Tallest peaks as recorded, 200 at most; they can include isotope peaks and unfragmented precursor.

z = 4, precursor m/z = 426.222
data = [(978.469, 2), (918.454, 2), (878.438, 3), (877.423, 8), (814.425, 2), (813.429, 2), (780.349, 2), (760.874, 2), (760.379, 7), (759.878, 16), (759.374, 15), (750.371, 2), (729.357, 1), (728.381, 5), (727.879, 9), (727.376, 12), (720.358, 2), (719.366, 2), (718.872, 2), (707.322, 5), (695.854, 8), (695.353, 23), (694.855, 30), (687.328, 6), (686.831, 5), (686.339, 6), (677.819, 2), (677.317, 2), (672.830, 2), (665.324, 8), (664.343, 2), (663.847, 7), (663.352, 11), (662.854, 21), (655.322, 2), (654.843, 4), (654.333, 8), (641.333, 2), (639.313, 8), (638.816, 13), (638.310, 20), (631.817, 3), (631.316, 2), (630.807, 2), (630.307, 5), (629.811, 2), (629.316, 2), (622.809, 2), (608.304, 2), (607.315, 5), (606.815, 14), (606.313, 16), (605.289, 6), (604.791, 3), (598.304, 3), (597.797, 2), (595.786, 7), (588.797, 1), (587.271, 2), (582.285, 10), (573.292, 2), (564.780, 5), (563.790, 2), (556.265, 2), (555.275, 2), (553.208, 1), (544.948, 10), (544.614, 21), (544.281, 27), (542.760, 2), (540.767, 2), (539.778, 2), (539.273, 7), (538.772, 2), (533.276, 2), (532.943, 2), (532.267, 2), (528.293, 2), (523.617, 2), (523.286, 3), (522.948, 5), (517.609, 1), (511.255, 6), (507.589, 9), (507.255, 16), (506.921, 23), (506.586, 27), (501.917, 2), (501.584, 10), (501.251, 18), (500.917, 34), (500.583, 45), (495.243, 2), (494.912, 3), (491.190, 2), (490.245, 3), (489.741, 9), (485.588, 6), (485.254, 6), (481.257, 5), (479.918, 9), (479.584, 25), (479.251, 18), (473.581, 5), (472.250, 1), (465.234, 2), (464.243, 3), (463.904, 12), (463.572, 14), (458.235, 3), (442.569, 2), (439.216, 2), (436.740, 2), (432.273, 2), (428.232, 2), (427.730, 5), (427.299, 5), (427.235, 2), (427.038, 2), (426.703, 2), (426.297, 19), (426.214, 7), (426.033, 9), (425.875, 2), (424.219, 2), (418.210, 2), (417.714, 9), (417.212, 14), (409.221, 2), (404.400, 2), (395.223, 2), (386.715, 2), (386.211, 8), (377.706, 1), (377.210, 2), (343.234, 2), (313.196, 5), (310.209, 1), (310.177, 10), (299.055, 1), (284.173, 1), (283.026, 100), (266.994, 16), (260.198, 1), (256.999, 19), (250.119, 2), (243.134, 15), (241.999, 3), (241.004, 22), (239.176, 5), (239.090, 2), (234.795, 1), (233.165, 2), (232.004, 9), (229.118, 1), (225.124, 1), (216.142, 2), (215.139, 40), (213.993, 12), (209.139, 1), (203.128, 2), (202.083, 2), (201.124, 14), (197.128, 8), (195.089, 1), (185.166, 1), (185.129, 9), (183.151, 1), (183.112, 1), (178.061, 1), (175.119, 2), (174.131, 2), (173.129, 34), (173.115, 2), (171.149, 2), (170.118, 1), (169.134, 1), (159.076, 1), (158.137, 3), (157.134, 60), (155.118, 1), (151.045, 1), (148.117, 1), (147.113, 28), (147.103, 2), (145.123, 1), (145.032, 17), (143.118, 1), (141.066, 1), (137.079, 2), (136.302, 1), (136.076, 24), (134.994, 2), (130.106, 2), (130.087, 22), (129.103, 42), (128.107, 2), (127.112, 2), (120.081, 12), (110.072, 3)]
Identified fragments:
ion	m/z
imm F	120.081
y1-H2O	129.103
y1-NH3	130.087
y1-H2O iso1	130.106
imm Y	136.076
imm Y iso1	137.079
y1	147.113
y1 iso1	148.117
a2	157.134
a2 iso1	158.137
b2	185.129
y2	310.177
y3	424.219
int. FRK	432.273
y11+++	463.572
y11+++ iso1	463.904
y11+++ iso2	464.243
y12+++	506.586
y12+++ iso1	506.921
y12+++ iso2	507.255
y12+++ iso3	507.589
y4	511.255
y13+++	544.281
y13+++ iso1	544.614
y13+++ iso2	544.948
y9-NH3++	556.265
y9++	564.780
y5	582.285
y10-CH4SO++	606.313
y10-CH4SO++ iso1	606.815
y10-CH4SO++ iso2	607.315
y10++	638.310
y10++ iso1	638.816
y10++ iso2	639.313
y11-CH4SO++	662.854
y11-CH4SO++ iso1	663.352
y6-CH4SO	665.324
y11-NH3++	686.339
y11++	694.855
y11++ iso1	695.353
y11++ iso2	695.854
y12-CH4SO++	727.376
y12-CH4SO++ iso1	727.879
y12-CH4SO++ iso2	728.381
y12-H2O++	750.371
y12++	759.374
y12++ iso1	759.878
y12++ iso2	760.379
y7-CH4SO	780.349
Peptide call: ALELFRKDM[Oxidation]ASNYK
Probability: 99%
PTMs: oxidation on M9 | Calculated monoisotopic mass: 1700.8556 Da | Neutral mass: 1700.859 Da

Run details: The sample was sourced from Homo sapiens. Cleaved with trypsin. How were the ions fragmented? By HCD.